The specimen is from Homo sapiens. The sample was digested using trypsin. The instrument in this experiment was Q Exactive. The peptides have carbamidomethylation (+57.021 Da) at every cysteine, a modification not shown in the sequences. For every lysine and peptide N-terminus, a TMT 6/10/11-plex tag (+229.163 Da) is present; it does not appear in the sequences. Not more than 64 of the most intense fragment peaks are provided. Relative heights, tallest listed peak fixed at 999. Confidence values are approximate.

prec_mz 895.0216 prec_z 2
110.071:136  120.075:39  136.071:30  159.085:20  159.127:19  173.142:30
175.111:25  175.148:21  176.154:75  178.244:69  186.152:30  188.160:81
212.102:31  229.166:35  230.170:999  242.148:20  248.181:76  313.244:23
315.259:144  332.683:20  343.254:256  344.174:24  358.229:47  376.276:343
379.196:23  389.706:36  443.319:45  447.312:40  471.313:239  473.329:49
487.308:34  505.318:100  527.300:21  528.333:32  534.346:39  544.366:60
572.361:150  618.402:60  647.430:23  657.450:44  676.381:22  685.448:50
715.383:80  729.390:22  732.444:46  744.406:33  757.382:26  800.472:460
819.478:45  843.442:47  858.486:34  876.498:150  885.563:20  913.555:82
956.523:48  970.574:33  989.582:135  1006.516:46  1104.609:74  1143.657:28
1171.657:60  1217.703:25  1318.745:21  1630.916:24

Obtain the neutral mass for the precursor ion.
1788.029 Da, the result of (m/z minus 1.00728) times 2.

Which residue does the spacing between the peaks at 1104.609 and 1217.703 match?
Measured gap 113.094 versus residue mass 113.084: a match to leucine or isoleucine (L/I).

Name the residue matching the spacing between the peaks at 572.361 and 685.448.
The gap comes to 113.087. The residue that fits is leucine or isoleucine (L/I), residue mass 113.084.

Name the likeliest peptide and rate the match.
LQTLDIGSNLEK
Estimated confidence: 90%
Lower-ranked matches: -

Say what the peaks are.
230.17 is whole tag, 800.47 is b(5), 376.28 is y(1), 343.25 is b(1), 471.31 is b(2), 572.36 is b(3), 876.50 is y(6), 315.26 is a(1), 989.58 is y(7), 505.32 is y(2), 913.56 is b(6), 1104.61 is y(8), 1171.66 is b(9), 618.40 is y(3), 544.37 is a(3), 685.45 is b(4), 732.44 is y(4), 819.48 is y(5), 443.32 is a(2), 657.45 is a(4), 487.31 is y(2)-H2O, 858.49 is y(6)-H2O, 970.57 is b(7), 1143.66 is a(9), 1217.70 is y(9), 1318.75 is y(10), 885.56 is a(6)

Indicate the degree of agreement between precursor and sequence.
Taking 895.0272 as the calculated m/z, the error equals -6.3 ppm.

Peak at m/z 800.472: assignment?
The identity of the m/z 800.472 peak is b(5): the first 5 residues (LQTLD), charge 1+.

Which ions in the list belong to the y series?
y1, y2, y3, y4, y5, y6, y7, y8, y9 and y10.

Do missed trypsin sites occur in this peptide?
None present.